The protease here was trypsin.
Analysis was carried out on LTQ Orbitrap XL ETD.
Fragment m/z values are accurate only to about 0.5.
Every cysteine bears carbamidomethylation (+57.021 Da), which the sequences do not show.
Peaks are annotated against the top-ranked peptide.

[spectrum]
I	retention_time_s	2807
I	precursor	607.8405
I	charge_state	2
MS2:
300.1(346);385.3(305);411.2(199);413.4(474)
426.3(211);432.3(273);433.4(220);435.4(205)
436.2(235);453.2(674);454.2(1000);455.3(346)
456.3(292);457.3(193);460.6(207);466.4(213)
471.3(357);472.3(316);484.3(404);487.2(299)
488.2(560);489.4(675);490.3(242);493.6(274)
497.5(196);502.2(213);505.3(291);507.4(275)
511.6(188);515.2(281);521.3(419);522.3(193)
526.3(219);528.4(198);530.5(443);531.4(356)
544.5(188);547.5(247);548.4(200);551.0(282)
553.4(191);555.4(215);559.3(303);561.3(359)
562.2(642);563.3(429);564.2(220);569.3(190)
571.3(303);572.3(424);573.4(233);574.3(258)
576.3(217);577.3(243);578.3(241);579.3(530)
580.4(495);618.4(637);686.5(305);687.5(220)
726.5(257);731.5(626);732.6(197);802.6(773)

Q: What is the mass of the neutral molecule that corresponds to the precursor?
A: First m/z − 1.00728, then × 2: 1213.666 Da.

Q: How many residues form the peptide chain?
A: It has 12 residues.

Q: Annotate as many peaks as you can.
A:
- 432.3: y4
- 489.4: y5 +G
- 618.4: y6 +E
- 731.5: y7 +L
- 802.6: y8 +A
- 300.1: b3 +GEL
- 413.4: b4 +L
- 484.3: b5 +A
- 726.5: b7 +LE
- 466.4: b5-H2O
- 490.3: y5 M+1
- 732.6: y7 M+1

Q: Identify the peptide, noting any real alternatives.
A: GELLALEGGTVR (prob. 99%)

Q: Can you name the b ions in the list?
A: b3, b4, b5 and b7.

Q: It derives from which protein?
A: Uncharacterized protein (ECC02_009779, A0A7J6XSC0), residues 101 to 112; number of other genes with the same peptide: 12.

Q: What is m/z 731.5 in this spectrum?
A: m/z 731.5 is y7: the last 7 residues (LEGGTVR), charge 1+.

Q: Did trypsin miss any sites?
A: The peptide contains none.